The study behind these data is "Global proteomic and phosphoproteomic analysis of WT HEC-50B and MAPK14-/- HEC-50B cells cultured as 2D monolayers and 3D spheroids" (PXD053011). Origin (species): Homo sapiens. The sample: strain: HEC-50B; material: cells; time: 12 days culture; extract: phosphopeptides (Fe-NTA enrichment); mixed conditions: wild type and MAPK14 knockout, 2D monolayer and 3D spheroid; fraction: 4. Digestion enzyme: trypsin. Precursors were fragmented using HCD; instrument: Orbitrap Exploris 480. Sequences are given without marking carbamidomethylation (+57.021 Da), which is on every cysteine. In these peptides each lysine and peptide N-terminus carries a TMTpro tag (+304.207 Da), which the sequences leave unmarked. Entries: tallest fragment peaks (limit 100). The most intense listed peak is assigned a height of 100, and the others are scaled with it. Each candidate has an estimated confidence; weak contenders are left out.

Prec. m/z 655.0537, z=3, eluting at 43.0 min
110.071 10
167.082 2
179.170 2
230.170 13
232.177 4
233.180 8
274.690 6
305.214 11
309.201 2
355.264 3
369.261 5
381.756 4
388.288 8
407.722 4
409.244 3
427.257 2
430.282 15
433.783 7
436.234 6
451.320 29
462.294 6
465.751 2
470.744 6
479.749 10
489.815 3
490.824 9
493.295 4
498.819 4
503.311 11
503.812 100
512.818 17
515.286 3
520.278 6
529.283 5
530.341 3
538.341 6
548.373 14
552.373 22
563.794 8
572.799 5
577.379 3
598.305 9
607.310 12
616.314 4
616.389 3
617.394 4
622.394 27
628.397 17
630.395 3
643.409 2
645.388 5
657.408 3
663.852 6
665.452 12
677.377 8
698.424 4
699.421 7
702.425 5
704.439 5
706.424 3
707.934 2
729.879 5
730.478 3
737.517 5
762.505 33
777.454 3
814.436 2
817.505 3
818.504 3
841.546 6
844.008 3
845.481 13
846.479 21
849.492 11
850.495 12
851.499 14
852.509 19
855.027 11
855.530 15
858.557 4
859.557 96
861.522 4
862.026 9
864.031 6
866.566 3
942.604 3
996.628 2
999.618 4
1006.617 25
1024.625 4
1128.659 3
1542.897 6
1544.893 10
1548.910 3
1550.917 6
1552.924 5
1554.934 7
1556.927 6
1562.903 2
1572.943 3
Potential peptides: {"KEGT(+79.97)PPLTK": 0.99}
Theoretical neutral mass: 1962.1373 Da | Error: +1.0 ppm | Explained intensity: 45% | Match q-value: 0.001 | From protein: Histone-lysine N-methyltransferase 2A (KMT2A, Q03164) | Protein positions: 334-342 | Protein's organism: Homo sapiens | Peptide ends: one end was not made by the enzyme | Order not fixed by the main ion series: none
Identified fragments: 451.320 (y1 +K), 552.373 (y2 +T), 665.452 (y3 +L), 762.505 (y4 +P), 381.756 (y4++), 859.557 (y5 +P), 430.282 (y5++), 737.517 (b1 +K), 369.261 (b1++), 866.566 (b2 +E), 433.783 (b2++), 462.294 (b3++ +G), 841.546 (y5-H2O), 999.618 (y7-H3PO4), 1128.659 (y8-H3PO4), 1006.617 (b4-H3PO4), 503.812 (b4-H3PO4++), 657.408 (b7-H3PO4++), 707.934 (b8-H3PO4++), 622.394 (precursor-H3PO4+++), 409.244 (internal PPLT), 305.214 (intact tag)